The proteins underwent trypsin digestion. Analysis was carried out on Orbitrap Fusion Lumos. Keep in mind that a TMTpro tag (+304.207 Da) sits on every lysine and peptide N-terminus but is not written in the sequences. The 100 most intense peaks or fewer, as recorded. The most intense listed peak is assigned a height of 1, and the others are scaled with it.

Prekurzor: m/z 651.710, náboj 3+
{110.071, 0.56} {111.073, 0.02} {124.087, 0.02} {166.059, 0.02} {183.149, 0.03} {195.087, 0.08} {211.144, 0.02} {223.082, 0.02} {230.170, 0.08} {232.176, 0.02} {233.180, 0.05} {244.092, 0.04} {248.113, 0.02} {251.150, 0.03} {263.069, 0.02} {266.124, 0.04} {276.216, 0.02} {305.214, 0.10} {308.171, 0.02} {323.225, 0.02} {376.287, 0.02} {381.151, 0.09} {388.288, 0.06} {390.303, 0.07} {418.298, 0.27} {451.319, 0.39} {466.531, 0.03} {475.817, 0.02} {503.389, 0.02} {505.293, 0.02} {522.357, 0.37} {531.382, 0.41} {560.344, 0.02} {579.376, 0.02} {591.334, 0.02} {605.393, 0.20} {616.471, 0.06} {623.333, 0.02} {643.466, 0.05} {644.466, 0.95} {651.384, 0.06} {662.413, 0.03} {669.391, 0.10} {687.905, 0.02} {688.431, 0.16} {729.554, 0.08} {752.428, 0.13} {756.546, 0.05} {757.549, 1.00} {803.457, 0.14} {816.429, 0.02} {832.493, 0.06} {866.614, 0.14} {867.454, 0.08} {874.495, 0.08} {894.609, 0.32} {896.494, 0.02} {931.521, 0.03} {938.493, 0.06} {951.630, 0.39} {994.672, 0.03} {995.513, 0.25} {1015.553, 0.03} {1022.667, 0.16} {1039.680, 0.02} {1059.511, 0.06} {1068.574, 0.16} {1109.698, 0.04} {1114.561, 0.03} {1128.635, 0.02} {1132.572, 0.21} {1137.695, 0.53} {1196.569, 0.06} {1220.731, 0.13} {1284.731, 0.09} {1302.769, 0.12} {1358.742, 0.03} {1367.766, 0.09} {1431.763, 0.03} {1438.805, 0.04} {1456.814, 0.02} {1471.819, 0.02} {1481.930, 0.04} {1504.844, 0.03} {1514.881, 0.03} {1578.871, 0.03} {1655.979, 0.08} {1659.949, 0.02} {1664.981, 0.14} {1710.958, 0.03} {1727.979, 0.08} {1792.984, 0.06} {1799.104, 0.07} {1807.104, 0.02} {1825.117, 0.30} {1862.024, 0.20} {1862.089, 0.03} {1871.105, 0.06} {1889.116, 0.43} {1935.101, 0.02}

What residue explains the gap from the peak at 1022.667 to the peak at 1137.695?
A difference of 115.028 is observed; it matches aspartate (D), residue mass 115.027.

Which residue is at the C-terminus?
Lysine, K.

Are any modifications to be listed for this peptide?
Modified: yes (oxidation on M9 and oxidation on M10).

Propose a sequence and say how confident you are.
LLLLHGADM(ox)M(ox)AK
Confidence in the match: 0.99

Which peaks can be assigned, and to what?
y1	451.319
y2	522.357
y3	669.391
y4	816.429
y7	1059.511
y8	1196.569
b1	418.298
b2	531.382
b3	644.466
b4	757.549
b5	894.609
b6	951.630
b7	1022.667
b8	1137.695
b9	1284.731
b10	1431.763
y3-CH4SO	605.393
y3-H2O	651.384
y4-CH4SO	752.428
y5-CH4SO	867.454
y6-CH4SO	938.493
y7-CH4SO	995.513
y8-CH4SO	1132.572
y10-CH4SO	1358.742
y11-CH4SO	1471.819
b8-H2O++	560.344
b9-CH4SO	1220.731
b10-CH4SO	1367.766
b11-CH4SO	1438.805
a1	390.303
a2	503.389
a3	616.471
a4	729.554
a5	866.614
a7	994.672
a8	1109.698
internal HG	195.087
internal GAD	244.092
internal LH	251.150
internal DM(ox)	263.069
internal HGA	266.124
internal LHG	308.171
internal HGAD	381.151
Imm-H	110.071
intact tag	305.214
Imm-H iso1	111.073

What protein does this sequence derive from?
Ankyrin repeat domain-containing protein 2 (Ankrd2, Q9WV06), residues 267 to 278.

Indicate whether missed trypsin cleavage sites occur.
Missed cleavages: none.

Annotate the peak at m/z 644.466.
You are looking at b3 at m/z 644.466, which corresponds to the first 3 residues (LLL), charge 1+.